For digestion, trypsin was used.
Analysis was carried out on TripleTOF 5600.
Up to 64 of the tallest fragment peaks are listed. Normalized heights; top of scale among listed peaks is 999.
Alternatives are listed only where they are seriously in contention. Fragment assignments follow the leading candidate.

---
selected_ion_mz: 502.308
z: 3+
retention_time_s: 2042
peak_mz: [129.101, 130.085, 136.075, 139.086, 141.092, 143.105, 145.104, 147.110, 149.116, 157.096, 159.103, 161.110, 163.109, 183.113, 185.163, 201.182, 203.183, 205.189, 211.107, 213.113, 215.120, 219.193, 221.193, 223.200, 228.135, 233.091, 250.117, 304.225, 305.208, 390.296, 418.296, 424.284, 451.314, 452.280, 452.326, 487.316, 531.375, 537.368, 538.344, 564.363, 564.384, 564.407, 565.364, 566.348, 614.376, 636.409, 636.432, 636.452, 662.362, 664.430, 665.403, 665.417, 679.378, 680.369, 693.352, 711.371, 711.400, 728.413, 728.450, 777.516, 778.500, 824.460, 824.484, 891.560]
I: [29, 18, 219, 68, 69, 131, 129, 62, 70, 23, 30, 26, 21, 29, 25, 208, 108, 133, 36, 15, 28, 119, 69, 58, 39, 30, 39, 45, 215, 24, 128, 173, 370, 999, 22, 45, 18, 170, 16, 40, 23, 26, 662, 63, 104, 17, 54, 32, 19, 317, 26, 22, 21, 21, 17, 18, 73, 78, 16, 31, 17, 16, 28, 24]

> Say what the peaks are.
Imm-Y at 136.075; internal LN at 228.135; a1 at 424.284; y1 at 451.314; b1 at 452.280; a2 at 537.368; b2 at 565.364; y2 at 614.376; a3 at 636.432; b3 at 664.430; y3-NH3 at 711.400; y3 at 728.413; b4 at 777.516; y4-NH3 at 824.484; b5 at 891.560

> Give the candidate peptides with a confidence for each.
[iTRAQ8plex]-FLVLNYK[iTRAQ8plex] (very likely, 90%)

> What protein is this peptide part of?
Prostaglandin reductase 2 (PTGR2, A0ABI8A830), residues 345 to 351.

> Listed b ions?
b1, b2, b3, b4 and b5.